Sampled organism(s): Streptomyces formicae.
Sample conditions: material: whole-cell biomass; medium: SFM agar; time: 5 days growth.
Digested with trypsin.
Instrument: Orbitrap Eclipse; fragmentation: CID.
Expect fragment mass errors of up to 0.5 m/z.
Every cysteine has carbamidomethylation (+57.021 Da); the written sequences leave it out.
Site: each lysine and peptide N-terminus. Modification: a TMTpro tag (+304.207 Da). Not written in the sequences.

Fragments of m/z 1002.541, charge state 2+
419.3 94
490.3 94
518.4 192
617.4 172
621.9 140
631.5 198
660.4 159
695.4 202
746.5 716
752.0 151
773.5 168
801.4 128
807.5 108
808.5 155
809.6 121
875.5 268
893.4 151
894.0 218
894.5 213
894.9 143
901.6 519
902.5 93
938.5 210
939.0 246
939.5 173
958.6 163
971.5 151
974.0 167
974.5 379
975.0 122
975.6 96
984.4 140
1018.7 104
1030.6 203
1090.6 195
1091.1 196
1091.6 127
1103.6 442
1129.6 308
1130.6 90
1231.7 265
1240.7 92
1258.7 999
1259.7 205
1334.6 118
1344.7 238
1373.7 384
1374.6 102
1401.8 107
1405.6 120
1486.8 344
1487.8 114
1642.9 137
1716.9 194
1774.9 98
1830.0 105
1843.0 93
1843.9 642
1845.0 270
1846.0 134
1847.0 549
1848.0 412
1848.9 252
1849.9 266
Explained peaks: y5 660.4; y6 773.5; y8 901.6; y9 1030.6; y10 1129.6; y11 1258.7; y12 1373.7; y13 1486.8; y15 1642.9; b2 419.3; b3 518.4; b4 631.5; b5 746.5; b6 875.5; b7 974.5; b8 1103.6; b10 1231.7; b11 1344.7; b12 1401.8; b14 1716.9; b15 1830.0; y11-H2O 1240.7; a3 490.3; y8 iso1 902.5; y10 iso1 1130.6; y11 iso1 1259.7; y12 iso1 1374.6; y13 iso1 1487.8
Best match: GGVIDEVEGALGWELR
Conf.: firm, 99%
Competing matches: none close
Modified residues: only the fixed ones | Elemental formula: C83[13C]7H143N21[15N]2O28 | Monoisotopic mass: 2003.0648 Da | Bond coverage: 13 of 15 | Source protein: DUF3710 domain-containing protein (KY5_5998, A0A291QHM4) | Order not shown by the fragments: G9-A10, W13-E14